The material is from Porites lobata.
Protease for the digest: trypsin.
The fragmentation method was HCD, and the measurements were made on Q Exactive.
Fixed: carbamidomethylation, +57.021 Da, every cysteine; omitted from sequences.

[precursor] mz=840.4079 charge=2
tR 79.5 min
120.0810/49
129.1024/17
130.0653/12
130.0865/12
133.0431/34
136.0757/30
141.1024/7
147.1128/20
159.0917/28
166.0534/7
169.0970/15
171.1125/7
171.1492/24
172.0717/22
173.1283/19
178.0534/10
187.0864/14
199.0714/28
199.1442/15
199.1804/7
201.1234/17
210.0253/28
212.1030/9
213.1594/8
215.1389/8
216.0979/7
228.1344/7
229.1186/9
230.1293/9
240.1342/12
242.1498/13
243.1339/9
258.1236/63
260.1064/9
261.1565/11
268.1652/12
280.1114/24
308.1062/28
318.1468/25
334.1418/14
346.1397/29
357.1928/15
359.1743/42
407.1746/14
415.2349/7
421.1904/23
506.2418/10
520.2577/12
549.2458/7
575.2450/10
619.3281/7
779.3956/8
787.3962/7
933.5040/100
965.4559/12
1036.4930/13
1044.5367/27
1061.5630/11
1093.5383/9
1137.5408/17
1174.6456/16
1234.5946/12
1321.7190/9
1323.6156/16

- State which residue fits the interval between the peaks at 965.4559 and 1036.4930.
  Taking the difference yields 71.0371, in agreement with alanine (A), residue mass 71.0371.

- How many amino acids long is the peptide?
  15 amino acid residues.

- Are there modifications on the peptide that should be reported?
  Negative.

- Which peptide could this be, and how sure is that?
  AWVWTAADFADEAVK - near certain

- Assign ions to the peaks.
  - F immonium, 120.0810
- y1-18, 129.1024
- y1-17, 130.0865
- y1, 147.1128
- W immonium, 159.0917
- a2, 230.1293
- b2, 258.1236
- int(ADF), 334.1418
- b3, 357.1928
- y7, 779.3956
- y9, 965.4559
- y10, 1036.4930
- y11, 1137.5408
- y12, 1323.6156

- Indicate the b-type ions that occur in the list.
  b2 and b3.

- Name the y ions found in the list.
  y1, y7, y9, y10, y11 and y12.

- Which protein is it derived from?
  RanBD1 domain-containing protein (PLOB_00019629, A0ABN8NIC3), residues 109 to 123.